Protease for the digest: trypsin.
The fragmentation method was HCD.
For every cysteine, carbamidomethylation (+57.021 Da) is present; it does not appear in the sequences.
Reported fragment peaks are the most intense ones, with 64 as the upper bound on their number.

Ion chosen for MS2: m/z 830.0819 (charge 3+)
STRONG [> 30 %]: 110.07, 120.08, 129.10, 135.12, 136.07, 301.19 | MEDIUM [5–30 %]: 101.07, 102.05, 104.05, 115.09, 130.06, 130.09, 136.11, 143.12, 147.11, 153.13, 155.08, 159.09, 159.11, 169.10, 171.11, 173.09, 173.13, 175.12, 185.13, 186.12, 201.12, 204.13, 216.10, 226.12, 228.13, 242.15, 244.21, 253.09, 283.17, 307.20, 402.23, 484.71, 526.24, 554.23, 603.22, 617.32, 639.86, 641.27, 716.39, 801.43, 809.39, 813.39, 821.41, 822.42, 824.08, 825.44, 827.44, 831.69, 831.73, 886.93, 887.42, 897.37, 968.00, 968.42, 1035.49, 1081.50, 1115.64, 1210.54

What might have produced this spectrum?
{"(pyro)-QGTFHSQQALEYGTKLVGGTTPGK": 0.99}

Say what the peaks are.
y3 (301.19), y1-H2O (129.10), immonium Y (136.07), immonium F (120.08), immonium H (110.07), y2 (204.13), y1 (147.11), immonium Q (101.07), b9 (968.42), b10 (1081.50), b5 (554.23), b11 (1210.54), y7 (617.32), immonium E (102.05), y1-NH3 (130.09), y8 (716.39), a5 (526.24), b8 (897.37), y3-H2O (283.17), internal PG (155.08), prec-H2O+++ (824.08), y2-H2O (186.12), y13++ (639.86), y12 (1115.64), internal SQ (216.10), y4 (402.23), internal AL (185.13), b16++ (886.93), y19++ (968.00), b6 (641.27), b9++ (484.71), b20-NH3++ (1035.49)

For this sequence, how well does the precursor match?
Since the calculated m/z is 830.0871, the error works out to -6.2 ppm.